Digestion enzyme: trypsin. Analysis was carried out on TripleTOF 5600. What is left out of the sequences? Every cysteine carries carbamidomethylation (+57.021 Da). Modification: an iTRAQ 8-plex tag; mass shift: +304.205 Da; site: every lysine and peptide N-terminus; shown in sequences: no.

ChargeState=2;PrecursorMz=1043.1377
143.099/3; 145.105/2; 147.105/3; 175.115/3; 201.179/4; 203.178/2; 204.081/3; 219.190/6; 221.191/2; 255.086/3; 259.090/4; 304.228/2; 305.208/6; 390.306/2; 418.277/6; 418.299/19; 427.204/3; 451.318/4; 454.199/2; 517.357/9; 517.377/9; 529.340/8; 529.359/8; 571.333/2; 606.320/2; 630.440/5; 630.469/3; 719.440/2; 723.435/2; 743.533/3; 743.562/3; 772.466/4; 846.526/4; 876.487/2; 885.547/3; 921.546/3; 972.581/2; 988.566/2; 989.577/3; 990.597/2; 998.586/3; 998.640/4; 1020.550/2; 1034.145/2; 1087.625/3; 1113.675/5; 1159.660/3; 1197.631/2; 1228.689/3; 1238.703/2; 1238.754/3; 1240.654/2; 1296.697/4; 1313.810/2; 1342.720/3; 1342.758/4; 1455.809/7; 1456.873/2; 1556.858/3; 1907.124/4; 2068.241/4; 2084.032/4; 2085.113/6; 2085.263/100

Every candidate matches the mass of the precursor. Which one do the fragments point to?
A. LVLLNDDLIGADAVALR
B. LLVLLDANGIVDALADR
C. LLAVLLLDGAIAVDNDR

Option: A; peptide: LVLLNDDLIGADAVALR. Ion types: b and y; matched: 12 for A, 6 for B and 2 for C.

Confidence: 99%
Labelled peaks: 175.115 -> y1 | 305.208 -> cleaved tag | 390.306 -> a1 | 418.299 -> b1 | 517.357 -> b2 | 529.340 -> y5 | 606.320 -> y12-17^2+ | 630.440 -> b3 | 743.533 -> b4 | 972.581 -> b6 | 998.586 -> y10 | 1087.625 -> b7 | 1313.810 -> b9 | 1342.720 -> y13 | 1455.809 -> y14 | 1556.858 -> b12